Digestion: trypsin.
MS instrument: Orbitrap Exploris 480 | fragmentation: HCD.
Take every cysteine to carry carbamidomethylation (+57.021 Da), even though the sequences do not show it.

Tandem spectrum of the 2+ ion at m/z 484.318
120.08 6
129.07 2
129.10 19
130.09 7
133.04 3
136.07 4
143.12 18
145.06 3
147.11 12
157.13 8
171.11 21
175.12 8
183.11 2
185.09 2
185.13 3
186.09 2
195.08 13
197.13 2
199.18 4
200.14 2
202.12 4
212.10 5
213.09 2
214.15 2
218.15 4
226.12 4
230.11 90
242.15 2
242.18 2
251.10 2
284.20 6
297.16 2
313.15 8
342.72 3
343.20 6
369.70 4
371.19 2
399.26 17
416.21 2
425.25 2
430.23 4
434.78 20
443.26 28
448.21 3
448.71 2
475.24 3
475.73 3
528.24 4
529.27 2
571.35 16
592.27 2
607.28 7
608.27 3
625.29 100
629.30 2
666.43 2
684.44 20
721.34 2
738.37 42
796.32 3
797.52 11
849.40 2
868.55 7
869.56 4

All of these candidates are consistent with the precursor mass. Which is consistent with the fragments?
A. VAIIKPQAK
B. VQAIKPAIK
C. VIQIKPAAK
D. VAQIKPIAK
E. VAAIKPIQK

(A)

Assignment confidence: 0.99
Interpreted peaks: y1-18 (129.10), y1-17 (130.09), a2 (143.12), y1 (147.11), b2 (171.11), y2-18 (200.14), y2 (218.15), b3 (284.20), internal-PQA (297.16), y6^2 (342.72), y7^2 (399.26), y4-18 (425.25), y8^2 (434.78), y4 (443.26), y5 (571.35), y6 (684.44), y7 (797.52)